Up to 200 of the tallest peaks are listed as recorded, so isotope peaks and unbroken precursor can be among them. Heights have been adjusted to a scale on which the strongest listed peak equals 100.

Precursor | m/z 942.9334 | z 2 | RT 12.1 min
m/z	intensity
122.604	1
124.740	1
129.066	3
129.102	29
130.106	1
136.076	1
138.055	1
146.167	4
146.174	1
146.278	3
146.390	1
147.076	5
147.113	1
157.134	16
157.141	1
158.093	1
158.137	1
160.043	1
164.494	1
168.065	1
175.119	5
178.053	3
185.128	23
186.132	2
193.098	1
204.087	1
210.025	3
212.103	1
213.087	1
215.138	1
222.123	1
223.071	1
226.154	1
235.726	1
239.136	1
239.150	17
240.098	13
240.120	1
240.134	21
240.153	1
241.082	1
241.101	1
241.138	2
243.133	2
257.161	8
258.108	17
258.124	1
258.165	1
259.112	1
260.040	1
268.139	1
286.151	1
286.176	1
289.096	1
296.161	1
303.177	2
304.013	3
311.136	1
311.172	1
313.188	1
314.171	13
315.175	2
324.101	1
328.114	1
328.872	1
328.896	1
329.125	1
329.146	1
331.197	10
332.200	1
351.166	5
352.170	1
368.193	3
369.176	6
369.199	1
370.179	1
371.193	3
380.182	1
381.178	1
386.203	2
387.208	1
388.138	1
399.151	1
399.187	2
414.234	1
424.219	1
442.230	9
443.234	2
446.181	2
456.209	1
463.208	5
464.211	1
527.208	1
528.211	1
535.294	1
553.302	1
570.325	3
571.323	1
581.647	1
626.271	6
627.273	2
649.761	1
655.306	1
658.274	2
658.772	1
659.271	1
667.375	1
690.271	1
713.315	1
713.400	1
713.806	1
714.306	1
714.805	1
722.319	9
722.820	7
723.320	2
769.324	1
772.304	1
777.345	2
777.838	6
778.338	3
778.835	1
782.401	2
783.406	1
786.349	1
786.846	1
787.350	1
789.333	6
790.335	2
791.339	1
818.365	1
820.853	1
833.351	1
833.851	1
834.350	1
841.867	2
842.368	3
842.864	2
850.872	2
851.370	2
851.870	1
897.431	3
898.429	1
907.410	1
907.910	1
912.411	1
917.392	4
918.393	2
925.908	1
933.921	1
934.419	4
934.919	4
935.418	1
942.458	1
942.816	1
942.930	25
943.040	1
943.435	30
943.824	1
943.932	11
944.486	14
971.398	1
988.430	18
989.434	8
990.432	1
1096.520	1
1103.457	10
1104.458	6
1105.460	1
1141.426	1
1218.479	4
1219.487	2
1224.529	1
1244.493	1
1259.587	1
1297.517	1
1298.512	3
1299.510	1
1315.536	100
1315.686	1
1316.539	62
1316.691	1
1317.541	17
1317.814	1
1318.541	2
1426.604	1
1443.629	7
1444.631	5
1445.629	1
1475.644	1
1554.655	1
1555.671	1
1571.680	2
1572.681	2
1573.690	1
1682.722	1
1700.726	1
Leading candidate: ALEQKPDDAQYYC[+57.0215]QR
ID confidence: 99%
Modifications: carbamidomethylation on C13
Chemical formula: C80H121N23O28S
Backbone bonds with an ion: 14 of 14
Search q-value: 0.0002
Residues the ladder does not order: none
Ion assignments: {"136.08": "immonium Y", "157.13": "a2", "158.09": "y1-NH3", "158.14": "a2 iso1", "175.12": "y1", "185.13": "b2", "186.13": "b2 iso1", "213.09": "internal PD", "215.14": "internal LE-CO", "226.15": "internal KP", "240.10": "internal EQ-H2O", "243.13": "internal LE", "257.16": "internal QK", "258.11": "internal EQ", "258.17": "internal QK iso1", "259.11": "internal EQ iso1", "286.15": "y2-NH3", "286.18": "a3", "289.10": "internal C[+57.0215]Q", "296.16": "b3-H2O", "303.18": "y2", "314.17": "b3", "315.18": "b3 iso1", "324.10": "internal YC[+57.0215]", "328.11": "internal PDD", "368.19": "internal EQK-H2O", "369.20": "internal EQK-H2O iso1", "371.19": "internal LEQ", "386.20": "internal EQK", "387.21": "internal EQK iso1", "399.15": "internal PDDA", "414.23": "a4", "424.22": "b4-H2O", "442.23": "b4", "443.23": "b4 iso1", "446.18": "y3-NH3", "456.21": "internal KPDD", "463.21": "y3", "464.21": "y3 iso1", "527.21": "internal PDDAQ", "528.21": "internal PDDAQ iso1", "553.30": "b5-NH3", "570.33": "b5", "571.32": "b5 iso1", "626.27": "y4", "627.27": "y4 iso1", "649.76": "y10-NH3(2+)", "658.27": "y10(2+)", "658.77": "y10(2+) iso1", "659.27": "y10(2+) iso2", "667.38": "b6", "690.27": "internal PDDAQY", "713.32": "y11-H2O(2+)", "713.81": "y11-NH3(2+)", "714.31": "y11-NH3(2+) iso1", "714.81": "y11-NH3(2+) iso2", "722.32": "y11(2+)", "722.82": "y11(2+) iso1", "723.32": "y11(2+) iso2", "772.30": "y5-NH3", "777.35": "y12-H2O(2+)", "777.84": "y12-NH3(2+)", "778.34": "y12-NH3(2+) iso1", "778.84": "y12-NH3(2+) iso2", "782.40": "b7", "783.41": "b7 iso1", "786.35": "y12(2+)", "786.85": "y12(2+) iso1", "787.35": "y12(2+) iso2", "789.33": "y5", "790.34": "y5 iso1", "791.34": "y5 iso2", "841.87": "y13-H2O(2+)", "842.37": "y13-H2O(2+) iso1", "842.86": "y13-H2O(2+) iso2", "850.87": "y13(2+)", "851.37": "y13(2+) iso1", "851.87": "y13(2+) iso2", "897.43": "b8", "898.43": "b8 iso1", "907.41": "y14(2+)", "907.91": "y14(2+) iso1", "917.39": "y6", "918.39": "y6 iso1", "933.92": "precursor-H2O(2+)", "934.42": "precursor-NH3(2+)", "934.92": "precursor-NH3(2+) iso1", "935.42": "precursor-NH3(2+) iso2", "942.93": "precursor(2+)", "943.44": "precursor(2+) iso1", "943.93": "precursor(2+) iso2", "971.40": "y7-NH3", "988.43": "y7", "989.43": "y7 iso1", "990.43": "y7 iso2", "1096.52": "b10", "1103.46": "y8", "1104.46": "y8 iso1", "1105.46": "y8 iso2", "1218.48": "y9", "1219.49": "y9 iso1", "1259.59": "b11", "1297.52": "y10-H2O", "1298.51": "y10-NH3", "1299.51": "y10-NH3 iso1", "1315.54": "y10", "1316.54": "y10 iso1", "1317.54": "y10 iso2", "1318.54": "y10 iso3", "1426.60": "y11-NH3", "1443.63": "y11", "1444.63": "y11 iso1", "1445.63": "y11 iso2", "1554.66": "y12-NH3", "1555.67": "y12-NH3 iso1", "1571.68": "y12", "1572.68": "y12 iso1", "1573.69": "y12 iso2", "1682.72": "y13-H2O", "1700.73": "y13"}

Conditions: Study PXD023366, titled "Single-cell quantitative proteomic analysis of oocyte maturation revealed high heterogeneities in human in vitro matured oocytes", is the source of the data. The sample was sourced from Homo sapiens. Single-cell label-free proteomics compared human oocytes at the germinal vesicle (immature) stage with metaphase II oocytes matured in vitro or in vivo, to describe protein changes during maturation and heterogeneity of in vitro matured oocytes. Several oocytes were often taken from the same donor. Sample details: material: oocyte (single cell); time: metaphase II; treatment: in vitro maturation. Proteins were digested with trypsin. MS2 spectra: HCD, acquired on Q Exactive HF.